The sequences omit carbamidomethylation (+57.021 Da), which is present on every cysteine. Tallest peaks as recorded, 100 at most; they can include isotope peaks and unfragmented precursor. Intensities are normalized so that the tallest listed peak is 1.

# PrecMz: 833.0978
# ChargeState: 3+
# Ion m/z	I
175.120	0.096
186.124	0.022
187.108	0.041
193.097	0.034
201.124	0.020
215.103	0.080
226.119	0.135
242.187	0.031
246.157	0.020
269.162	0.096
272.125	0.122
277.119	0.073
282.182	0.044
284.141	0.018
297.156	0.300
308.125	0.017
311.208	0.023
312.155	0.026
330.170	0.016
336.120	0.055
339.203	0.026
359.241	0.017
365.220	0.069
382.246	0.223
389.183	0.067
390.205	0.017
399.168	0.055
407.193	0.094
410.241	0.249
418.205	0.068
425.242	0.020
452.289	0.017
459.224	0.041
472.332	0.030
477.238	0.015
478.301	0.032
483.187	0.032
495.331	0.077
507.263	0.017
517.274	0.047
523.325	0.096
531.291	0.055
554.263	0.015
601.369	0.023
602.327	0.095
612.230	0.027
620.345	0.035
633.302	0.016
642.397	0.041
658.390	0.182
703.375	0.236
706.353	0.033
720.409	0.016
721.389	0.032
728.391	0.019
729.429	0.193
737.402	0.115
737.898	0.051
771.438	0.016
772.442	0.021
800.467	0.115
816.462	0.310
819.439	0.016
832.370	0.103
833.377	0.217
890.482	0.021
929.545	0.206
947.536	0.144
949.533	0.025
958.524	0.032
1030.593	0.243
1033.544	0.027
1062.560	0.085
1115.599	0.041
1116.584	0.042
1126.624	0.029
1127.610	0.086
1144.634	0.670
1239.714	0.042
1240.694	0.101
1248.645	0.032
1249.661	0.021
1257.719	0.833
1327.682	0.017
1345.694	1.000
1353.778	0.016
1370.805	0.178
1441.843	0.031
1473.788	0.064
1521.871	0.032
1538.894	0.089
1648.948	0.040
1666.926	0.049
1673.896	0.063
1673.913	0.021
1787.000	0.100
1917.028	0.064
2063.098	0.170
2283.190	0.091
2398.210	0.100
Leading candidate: VDGYFELSLKPWDFAAGELIAR
Estimated confidence: 99%
Other contenders: -
Modifications: none | Chemical formula: C118H173N27O33 | Error: +1.1 ppm | Explained intensity: 35% | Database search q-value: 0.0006
Annotation: y1 at 175.120, a2 at 187.108, b2 at 215.103, y2 at 246.157, b3 at 272.125, internal ELS-H2O at 312.155, internal ELS at 330.170, internal DGY at 336.120, y3 at 359.241, y7++ at 365.220, internal FEL at 390.205, internal PWD at 399.168, internal FELS at 477.238, internal DGYF at 483.187, y5 at 601.369, y6 at 658.390, y13-H2O++ at 728.391, y7 at 729.429, y13++ at 737.402, y13++ M+1 at 737.898, y8 at 800.467, y9 at 947.536, y17++ at 958.524, y10 at 1062.560, y11 at 1248.645, y12-H2O at 1327.682, y12 at 1345.694, y13 at 1473.788, y15 at 1673.896, y16 at 1787.000, y18 at 2063.098, y20 at 2283.190, y21 at 2398.210

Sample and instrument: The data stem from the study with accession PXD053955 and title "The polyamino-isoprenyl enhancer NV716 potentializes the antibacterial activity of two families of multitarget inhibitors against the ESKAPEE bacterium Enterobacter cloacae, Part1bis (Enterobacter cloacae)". Organism of origin: Enterobacter cloacae. Experimental condition: strain: ATCC 23355; material: cell lysate; extract: streptavidin enrichment of click-labelled proteins. Digestion protease: trypsin. Which instrument? Q Exactive Plus. The software merged each recognised isotope cluster into one peak at charge 1.